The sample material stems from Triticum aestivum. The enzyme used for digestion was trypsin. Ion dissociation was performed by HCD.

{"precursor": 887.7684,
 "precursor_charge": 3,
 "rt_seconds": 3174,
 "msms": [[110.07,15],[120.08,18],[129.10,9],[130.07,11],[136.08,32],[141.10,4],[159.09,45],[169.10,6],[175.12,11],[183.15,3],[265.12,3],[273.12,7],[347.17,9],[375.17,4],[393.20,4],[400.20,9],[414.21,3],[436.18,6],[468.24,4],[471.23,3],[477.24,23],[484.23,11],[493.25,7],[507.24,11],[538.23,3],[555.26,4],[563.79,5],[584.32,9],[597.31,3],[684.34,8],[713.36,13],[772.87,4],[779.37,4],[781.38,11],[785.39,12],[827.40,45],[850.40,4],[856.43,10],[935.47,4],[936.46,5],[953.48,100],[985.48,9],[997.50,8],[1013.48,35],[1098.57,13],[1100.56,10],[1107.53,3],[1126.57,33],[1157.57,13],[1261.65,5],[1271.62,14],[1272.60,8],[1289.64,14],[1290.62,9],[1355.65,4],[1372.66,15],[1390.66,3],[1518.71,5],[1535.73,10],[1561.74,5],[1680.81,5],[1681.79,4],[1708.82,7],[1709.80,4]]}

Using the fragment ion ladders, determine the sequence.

Neutral mass 2660.283 Da (precursor m/z 887.7684, 3+).

y series from the C-terminal end, starting value H2O + H+ (19.018):
y1 175.12: +156.10 = R
y3 347.17: +172.05 = a gap, perhaps D + G
y4 484.23: +137.06 = H
y5 597.31: +113.08 = L/I
y6 684.34: +87.03 = S
y7 785.39: +101.05 = T
y8 856.43: +71.04 = A
y9 953.48: +97.05 = P
y10 1100.56: +147.08 = F
y11 1157.57: +57.01 = G
y12 1271.62: +114.05 = N
y13 1372.66: +101.04 = T
y14 1535.73: +163.07 = Y
From the final y ion to the whole peptide (MH+): 1125.56 = a gap that this step does not resolve

b ladder from the N-terminus, baseline proton = 1.007:
b(n) 400.20: +399.19 = a gap that this step does not resolve
b(n) 471.23: +71.03 = A
b(n) 584.32: +113.09 = L/I
b(n) 713.36: +129.04 = E
b(n) 827.40: +114.04 = N
b(n) 1013.48: +186.08 = W
b(n) 1126.57: +113.09 = L/I
b(n) 1289.64: +163.07 = Y
b(n) 1561.74: +272.10 = a gap that this step does not resolve
b(n) 1708.82: +147.08 = F

Combined: <gap 399.19>ALENWLYTNGFPATSLH<gap 172.05>R. These steps give only the mass of each gap. Mass does not tell L from I, so L stands for either.

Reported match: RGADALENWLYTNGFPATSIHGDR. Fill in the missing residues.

399.19: RGAD, 399.187 by calculation
172.05: GD, 172.048 by calculation
Peptide mass: 2660.273 Da (calculated).

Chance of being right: 99%
Explained peaks: Imm-H = 110.07 | Imm-F = 120.08 | Imm-Y = 136.08 | internal-PA-CO = 141.10 | Imm-W = 159.09 | internal-PA = 169.10 | y1 = 175.12 | internal-YT = 265.12 | y2-NH3 = 273.12 | y3 = 347.17 | y7++ = 393.20 | b4 = 400.20 | b8++ = 414.21 | y9-H2O++ = 468.24 | b5 = 471.23 | y9++ = 477.24 | y4 = 484.23 | b9++ = 507.24 | b10++ = 563.79 | b6 = 584.32 | y5 = 597.31 | y6 = 684.34 | b7 = 713.36 | b14-NH3++ = 772.87 | b14++ = 781.38 | y7 = 785.39 | b8 = 827.40 | y8 = 856.43 | y9-H2O = 935.47 | y9-NH3 = 936.46 | y9 = 953.48 | a9 = 985.48 | b9 = 1013.48 | a10 = 1098.57 | y10 = 1100.56 | b10 = 1126.57 | y11 = 1157.57 | y12 = 1271.62 | b11-NH3 = 1272.60 | b11 = 1289.64 | y13 = 1372.66 | y14-NH3 = 1518.71 | y14 = 1535.73 | b14 = 1561.74 | a15 = 1680.81 | b15 = 1708.82